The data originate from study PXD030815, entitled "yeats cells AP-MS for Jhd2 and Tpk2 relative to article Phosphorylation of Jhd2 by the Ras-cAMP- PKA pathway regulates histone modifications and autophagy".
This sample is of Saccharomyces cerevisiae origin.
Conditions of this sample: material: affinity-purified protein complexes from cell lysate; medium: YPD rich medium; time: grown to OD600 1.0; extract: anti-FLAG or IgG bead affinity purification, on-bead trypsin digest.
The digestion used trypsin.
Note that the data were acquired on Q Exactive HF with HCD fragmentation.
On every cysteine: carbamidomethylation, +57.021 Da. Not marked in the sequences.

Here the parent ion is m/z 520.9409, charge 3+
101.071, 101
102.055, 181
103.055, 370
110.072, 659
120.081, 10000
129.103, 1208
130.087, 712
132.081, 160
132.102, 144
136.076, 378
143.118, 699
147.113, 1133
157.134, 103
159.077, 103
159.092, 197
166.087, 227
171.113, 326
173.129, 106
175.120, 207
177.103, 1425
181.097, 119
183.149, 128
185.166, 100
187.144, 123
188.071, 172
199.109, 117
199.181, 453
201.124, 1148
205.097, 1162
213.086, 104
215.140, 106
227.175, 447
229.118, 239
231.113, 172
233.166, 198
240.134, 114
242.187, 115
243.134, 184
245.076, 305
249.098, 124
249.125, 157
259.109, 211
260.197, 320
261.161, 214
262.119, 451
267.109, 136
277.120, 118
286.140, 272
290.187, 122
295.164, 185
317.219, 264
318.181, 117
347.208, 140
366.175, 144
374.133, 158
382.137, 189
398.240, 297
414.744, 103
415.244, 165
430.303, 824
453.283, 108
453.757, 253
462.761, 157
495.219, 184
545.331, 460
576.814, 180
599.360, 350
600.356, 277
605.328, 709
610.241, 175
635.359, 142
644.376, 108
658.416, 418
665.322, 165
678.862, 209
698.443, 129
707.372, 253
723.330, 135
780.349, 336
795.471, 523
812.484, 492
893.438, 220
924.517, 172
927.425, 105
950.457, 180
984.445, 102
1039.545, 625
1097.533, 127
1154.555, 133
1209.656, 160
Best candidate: FGFGIDEHIDLGIK
Match probability: 0.99
Runners-up: -
Modifications: none
Chemical formula: C73H109N17O21
Calculated monoisotopic mass: 1559.7984 Da
Explained intensity: 74%
Backbone bonds with an ion: 13 of 13
Measured neutral mass: 1559.801 Da
Termini: one end was not made by the enzyme
Fragment annotation:
147.113 → y1
260.197 → y2
317.219 → y3
430.303 → y4
545.331 → y5
658.416 → y6
795.471 → y7
398.240 → y7++
924.517 → y8
462.761 → y8++
1039.545 → y9
576.814 → y10++
1209.656 → y11
605.328 → y11++
678.862 → y12++
707.372 → y13++
205.097 → b2
129.103 → y1-H2O
130.087 → y1-NH3
242.187 → y2-H2O
453.757 → y8-H2O++
177.103 → a2
143.118 → int GI-CO
171.113 → int GI
201.124 → int ID-CO
229.118 → int ID
245.076 → int DE
249.098 → int EH-H2O
262.119 → int GFG
267.109 → int EH
286.140 → int GID
318.181 → int FGI
366.175 → int HID
382.137 → int DEH
495.219 → int IDEH
102.055 → immonium E
110.072 → immonium H
120.081 → immonium F